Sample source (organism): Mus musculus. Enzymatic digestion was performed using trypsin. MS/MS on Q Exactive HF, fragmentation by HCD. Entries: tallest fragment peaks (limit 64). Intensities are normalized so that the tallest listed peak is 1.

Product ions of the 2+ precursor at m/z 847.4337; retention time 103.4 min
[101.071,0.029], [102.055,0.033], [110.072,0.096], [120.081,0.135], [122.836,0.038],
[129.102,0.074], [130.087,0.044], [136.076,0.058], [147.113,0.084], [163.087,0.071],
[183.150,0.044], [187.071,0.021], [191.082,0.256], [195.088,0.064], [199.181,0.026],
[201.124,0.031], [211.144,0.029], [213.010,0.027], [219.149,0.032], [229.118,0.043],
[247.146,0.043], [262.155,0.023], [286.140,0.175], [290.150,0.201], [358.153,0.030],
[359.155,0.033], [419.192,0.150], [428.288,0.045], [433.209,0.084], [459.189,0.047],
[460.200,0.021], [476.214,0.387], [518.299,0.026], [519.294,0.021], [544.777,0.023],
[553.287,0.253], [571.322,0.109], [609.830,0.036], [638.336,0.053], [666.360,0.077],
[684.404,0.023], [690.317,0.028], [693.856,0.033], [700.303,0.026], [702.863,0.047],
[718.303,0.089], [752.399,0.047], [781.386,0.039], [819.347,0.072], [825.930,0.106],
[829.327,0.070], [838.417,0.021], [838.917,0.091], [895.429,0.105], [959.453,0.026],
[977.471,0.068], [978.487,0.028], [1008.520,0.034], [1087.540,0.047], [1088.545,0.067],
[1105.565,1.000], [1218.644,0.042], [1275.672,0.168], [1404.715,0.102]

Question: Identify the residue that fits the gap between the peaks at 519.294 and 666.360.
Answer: The two peaks differ by 147.066; this matches phenylalanine (F), residue mass 147.068.

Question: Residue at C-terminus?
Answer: That is lysine (K).

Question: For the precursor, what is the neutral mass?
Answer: In daltons, 1692.853, from (m/z − 1.00728) × 2.

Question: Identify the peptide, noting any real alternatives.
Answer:
* [Carbamyl]-FVEGLPINDFSREK [90%]

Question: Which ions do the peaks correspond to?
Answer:
  1105.565 y9
  476.214 b4
  191.082 b1
  553.287 y9(2+)
  290.150 b2
  286.140 int(VEG)
  1275.672 y11
  419.192 b3
  120.081 imm. F
  895.429 y7
  1404.715 y12
  838.917 prec-17(2+)
  147.113 y1
  666.360 y5
  129.102 y1-18
  163.087 a1
  1088.545 y9-17
  638.336 y11(2+)
  752.399 y13(2+)
  702.863 y12(2+)
  183.150 int(LP-28)
  130.087 y1-17
  229.118 int(VE)
  1218.644 y10
  781.386 y6
  609.830 y10(2+)
  1008.520 y8
  102.055 imm. E
  693.856 y12-18(2+)
  201.124 int(VE-28)
  211.144 int(LP)
  544.777 y9-17(2+)
  262.155 a2
  519.294 y4
  838.417 prec-18(2+)
  187.071 int(EG)

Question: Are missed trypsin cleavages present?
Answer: Missed cleavages: 1; C-terminal to R12.